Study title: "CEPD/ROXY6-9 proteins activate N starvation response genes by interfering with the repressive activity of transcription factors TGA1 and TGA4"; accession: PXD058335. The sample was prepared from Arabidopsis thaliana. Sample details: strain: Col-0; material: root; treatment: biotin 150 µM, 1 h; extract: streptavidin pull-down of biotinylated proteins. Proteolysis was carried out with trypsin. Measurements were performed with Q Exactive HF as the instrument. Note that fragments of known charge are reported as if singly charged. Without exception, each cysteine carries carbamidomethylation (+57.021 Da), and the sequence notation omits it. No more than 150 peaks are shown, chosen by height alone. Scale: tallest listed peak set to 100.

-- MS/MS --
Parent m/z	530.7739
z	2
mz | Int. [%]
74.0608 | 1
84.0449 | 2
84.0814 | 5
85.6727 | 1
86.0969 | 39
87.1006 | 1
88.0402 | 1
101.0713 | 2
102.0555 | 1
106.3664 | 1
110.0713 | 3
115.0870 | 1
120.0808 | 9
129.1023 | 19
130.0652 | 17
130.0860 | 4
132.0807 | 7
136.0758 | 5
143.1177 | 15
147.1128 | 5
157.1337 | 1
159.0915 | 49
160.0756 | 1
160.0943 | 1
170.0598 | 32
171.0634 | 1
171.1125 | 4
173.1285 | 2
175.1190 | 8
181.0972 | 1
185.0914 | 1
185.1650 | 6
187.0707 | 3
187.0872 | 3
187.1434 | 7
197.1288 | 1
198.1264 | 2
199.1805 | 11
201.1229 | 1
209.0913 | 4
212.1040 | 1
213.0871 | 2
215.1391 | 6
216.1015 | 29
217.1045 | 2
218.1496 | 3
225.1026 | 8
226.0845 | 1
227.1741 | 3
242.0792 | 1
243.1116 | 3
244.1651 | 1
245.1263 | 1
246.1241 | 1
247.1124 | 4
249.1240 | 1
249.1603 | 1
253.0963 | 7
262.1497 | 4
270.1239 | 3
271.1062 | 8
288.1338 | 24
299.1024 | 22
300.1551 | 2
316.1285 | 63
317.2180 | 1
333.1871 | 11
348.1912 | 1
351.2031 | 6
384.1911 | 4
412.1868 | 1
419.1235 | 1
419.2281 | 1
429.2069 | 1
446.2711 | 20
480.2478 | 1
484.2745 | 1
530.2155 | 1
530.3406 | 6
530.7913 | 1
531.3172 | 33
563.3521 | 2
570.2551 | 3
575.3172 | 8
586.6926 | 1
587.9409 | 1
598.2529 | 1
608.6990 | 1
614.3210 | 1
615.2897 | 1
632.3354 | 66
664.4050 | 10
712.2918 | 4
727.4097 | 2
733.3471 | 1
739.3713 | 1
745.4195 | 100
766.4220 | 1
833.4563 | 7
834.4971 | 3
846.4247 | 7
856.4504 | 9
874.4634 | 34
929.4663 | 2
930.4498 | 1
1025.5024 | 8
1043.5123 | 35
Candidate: WEIGEIASR (confidence 99%)
Modified residues: none | Monoisotopic mass: 1059.5349 Da | Error: -1.6 ppm | Bond coverage: 8 of 8 | Neutral mass: 1059.533 Da
What each peak is: 84.04 Imm-E-H2O | 86.10 Imm-L/I | 87.10 Imm-L/I isotope | 102.06 Imm-E | 143.12 internal IG-CO | 159.09 Imm-W | 160.09 Imm-W isotope | 171.11 internal IG | 175.12 y(1) | 187.07 internal GE | 245.13 y(2)-NH3 | 262.15 y(2) | 288.13 a(2) | 300.16 internal EIG | 316.13 b(2) | 333.19 y(3) | 446.27 y(4) | 575.32 y(5) | 614.32 y(6)-H2O | 632.34 y(6) | 727.41 y(7)-H2O | 745.42 y(7) | 856.45 y(8)-H2O | 874.46 y(8)